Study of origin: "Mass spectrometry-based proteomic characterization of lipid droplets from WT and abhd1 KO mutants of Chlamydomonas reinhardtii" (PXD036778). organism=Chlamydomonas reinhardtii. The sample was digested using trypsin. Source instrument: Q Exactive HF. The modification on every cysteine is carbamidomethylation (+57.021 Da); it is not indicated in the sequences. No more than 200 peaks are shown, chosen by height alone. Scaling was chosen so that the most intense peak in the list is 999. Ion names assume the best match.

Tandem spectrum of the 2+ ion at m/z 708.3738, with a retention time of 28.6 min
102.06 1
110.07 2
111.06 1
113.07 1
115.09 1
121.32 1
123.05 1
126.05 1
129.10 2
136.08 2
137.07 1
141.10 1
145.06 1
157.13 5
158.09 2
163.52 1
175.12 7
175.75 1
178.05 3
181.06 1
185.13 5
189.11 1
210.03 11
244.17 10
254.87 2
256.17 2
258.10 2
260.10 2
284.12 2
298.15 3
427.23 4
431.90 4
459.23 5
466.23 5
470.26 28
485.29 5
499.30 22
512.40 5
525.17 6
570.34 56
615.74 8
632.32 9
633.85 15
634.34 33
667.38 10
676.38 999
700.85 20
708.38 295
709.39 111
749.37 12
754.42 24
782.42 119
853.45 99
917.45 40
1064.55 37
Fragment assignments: y1 +R (175.12), y5 (634.34), y6 +D (749.37), y8 +PA (917.45), y8 2+ (459.23), b2 +AL (185.13), b3 +A (256.17), b5 +SR (499.30), b8 +PAD (782.42), y1-NH3 (158.09), y5-CH4SO (570.34), y8-CH4SO (853.45), y8-CH4SO 2+ (427.23), b11-CH4SO (1064.55), a2 (157.13), a8 (754.42), p-CH4SO 2+ (676.38), p 2+ (708.38)
Suggested sequence: ALASRPADM(+15.99)AQLR
Estimated confidence: 0.90
Other contenders: n/a
Explained intensity: 86% | Bonds covered: 6 of 12 | Neutral mass: 1414.733 Da | Order not shown by the fragments: A1-L2, S4-R5, P6-A7, M9-L12